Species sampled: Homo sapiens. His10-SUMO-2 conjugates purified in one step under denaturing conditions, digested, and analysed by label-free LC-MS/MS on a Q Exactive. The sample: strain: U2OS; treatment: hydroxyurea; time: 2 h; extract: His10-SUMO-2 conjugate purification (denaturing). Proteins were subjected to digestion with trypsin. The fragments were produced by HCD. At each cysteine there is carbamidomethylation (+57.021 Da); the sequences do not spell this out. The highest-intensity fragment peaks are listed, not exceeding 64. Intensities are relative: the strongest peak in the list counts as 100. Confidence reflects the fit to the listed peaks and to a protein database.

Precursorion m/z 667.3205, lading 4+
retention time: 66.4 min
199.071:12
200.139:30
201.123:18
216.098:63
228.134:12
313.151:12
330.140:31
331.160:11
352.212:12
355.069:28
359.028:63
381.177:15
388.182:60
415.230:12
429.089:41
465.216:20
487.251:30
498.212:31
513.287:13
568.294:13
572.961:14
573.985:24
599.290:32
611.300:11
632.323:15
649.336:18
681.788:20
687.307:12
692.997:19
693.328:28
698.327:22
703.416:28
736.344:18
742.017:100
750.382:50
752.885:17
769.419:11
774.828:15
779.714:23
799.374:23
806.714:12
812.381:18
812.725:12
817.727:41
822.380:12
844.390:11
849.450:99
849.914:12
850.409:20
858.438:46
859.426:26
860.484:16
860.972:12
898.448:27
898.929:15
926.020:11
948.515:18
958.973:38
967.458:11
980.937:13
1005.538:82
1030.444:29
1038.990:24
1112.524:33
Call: TNNIFCSNPNHRTPTLTSIYCR (very high)
Modifications: only the fixed ones
Precursor mass error: +1.5 ppm
Share of listed intensity explained: 37%
Backbone bonds with an ion: 11 of 21
Protein match: Protein PML (PML, P29590)
Protein positions: 184-205
Protein's organism: Homo sapiens
Stretches of unproven order: T1-N2, S7-N8, P9-N10, H11-L16, Y20-R22
Fragment annotation:
199.071  b2-NH3
216.098  b2
330.140  b3
498.212  y3
611.300  y4
692.997  y17^3
693.328  y17^3+i
698.327  y5
742.017  y18^3
752.885  y12^2
779.714  y19^3
799.374  y6
817.727  y20^3
849.914  y14-NH3^2
850.409  y14-NH3^2+i
858.438  y14^2
958.973  y16^2
1030.444  b9-H2O
1038.990  y17^2
1112.524  y18^2